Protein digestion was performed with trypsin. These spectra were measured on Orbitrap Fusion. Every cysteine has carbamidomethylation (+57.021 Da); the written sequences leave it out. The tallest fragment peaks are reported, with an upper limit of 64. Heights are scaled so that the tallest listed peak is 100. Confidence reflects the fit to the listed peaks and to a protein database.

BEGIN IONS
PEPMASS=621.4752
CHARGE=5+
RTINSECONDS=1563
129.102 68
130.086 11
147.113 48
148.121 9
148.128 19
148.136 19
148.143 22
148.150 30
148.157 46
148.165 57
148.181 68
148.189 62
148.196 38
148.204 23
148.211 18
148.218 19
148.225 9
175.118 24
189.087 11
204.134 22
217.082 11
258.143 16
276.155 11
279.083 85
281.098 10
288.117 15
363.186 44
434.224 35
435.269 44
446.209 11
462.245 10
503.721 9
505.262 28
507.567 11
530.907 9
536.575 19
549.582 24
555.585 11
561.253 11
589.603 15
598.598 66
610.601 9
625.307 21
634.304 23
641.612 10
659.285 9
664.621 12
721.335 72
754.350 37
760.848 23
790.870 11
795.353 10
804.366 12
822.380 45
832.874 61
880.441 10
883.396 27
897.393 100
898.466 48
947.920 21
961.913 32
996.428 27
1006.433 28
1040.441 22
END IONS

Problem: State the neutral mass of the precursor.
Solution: That works out to 3102.340 Da: (m/z − 1.00728) × 5.

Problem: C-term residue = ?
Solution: The residue is lysine (K).

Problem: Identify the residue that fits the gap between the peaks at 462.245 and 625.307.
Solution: Delta = 163.062; match: tyrosine (Y) (residue mass 163.063).

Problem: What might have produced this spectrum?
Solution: RGTFYEHDDRTAASGEESSNATSEAASEK
Assignment confidence: firm, 99%
Not ruled out: none in contention

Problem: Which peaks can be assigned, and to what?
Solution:
897.393	b16 2+
721.335	y7
129.102	y1-H2O
598.598	b16 3+
832.874	b15 2+
147.113	y1
822.380	y8
363.186	y3
754.350	b6
434.224	y4
961.913	b17 2+
505.262	y5
1006.433	b8
996.428	b18-H2O 2+
760.848	b13 2+
634.304	y6
1040.441	b19-NH3 2+
625.307	b5
536.575	b14 3+
258.143	y2-H2O
288.117	int SEA
804.366	b14 2+
130.086	y1-NH3
276.155	y2
446.209	b7 2+
217.082	int ES
507.567	b13 3+
555.585	b15 3+
189.087	int TS
462.245	b4
641.612	b17 3+
795.353	b14-H2O 2+
503.721	b8 2+

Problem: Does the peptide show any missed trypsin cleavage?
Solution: No cut occurred after R1 and R10, so the count is 2.

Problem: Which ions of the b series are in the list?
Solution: b4, b5, b6, b7, b8, b13, b14, b15, b16 and b17.

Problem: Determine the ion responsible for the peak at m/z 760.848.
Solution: m/z: 760.848 | Ion: b13 2+ | Description: the first 13 residues (RGTFYEHDDRTAA), charge 2+